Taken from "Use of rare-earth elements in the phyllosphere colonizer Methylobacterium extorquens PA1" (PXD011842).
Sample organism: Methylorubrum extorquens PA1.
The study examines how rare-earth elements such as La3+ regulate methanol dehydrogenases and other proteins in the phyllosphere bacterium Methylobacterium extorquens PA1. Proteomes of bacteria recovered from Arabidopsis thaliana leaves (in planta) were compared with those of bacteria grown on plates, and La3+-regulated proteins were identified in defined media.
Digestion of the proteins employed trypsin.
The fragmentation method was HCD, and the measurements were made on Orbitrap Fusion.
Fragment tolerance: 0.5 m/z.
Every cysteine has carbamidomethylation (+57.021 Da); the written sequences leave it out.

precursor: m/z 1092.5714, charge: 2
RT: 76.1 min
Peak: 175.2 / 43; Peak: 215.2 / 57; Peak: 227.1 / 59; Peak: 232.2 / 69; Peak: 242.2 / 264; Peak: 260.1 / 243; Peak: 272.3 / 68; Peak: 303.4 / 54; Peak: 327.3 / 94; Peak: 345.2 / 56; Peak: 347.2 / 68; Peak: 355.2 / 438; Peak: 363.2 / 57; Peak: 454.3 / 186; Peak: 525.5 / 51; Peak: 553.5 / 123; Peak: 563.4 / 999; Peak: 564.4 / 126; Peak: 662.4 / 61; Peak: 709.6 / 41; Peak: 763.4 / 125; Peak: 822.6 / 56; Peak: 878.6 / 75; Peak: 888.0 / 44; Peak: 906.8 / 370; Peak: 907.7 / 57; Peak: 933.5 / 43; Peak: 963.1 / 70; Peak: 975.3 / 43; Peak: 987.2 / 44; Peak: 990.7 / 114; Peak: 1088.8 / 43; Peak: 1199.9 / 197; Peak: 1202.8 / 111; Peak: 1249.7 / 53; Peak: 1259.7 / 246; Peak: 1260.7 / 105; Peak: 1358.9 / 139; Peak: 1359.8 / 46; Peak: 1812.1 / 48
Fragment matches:
| m/z | ion |
|---|---|
| 563.4 | y(5) |
| 355.2 | b(4)-18 |
| 906.8 | y(18)(2+) |
| 242.2 | b(3)-18 |
| 1259.7 | y(13) |
| 260.1 | b(3) |
| 1358.9 | y(14) |
| 564.4 | y(5) isotope |
| 763.4 | y(7) |
| 553.5 | y(11)(2+) |
| 990.7 | y(10) |
| 1202.8 | y(12) |
| 1260.7 | y(13) isotope |
| 963.1 | y(19)(2+) |
| 662.4 | y(6) |
| 215.2 | y(2)-17 |
| 345.2 | a(4) |
| 303.4 | y(3) |
| 1812.1 | y(18) |
| 1359.8 | y(14) isotope |
| 175.2 | y(1) |
| 1088.8 | y(11)-17 |
| 933.5 | y(9) |
| 709.6 | b(7)-18 |
Proposed sequence: SATIPEQVVGPDGGITVPYAGR
Confidence: confident
PTMs: none
Elemental formula: C96H154N26O32
Theoretical neutral mass: 2183.1222 Da
Mass error: +2.7 ppm
Cleavages seen: 13 of 21
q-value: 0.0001
Residues whose order the peaks leave open: S1-T3, P5-V8, G14-I15, P18-Y19, A20-G21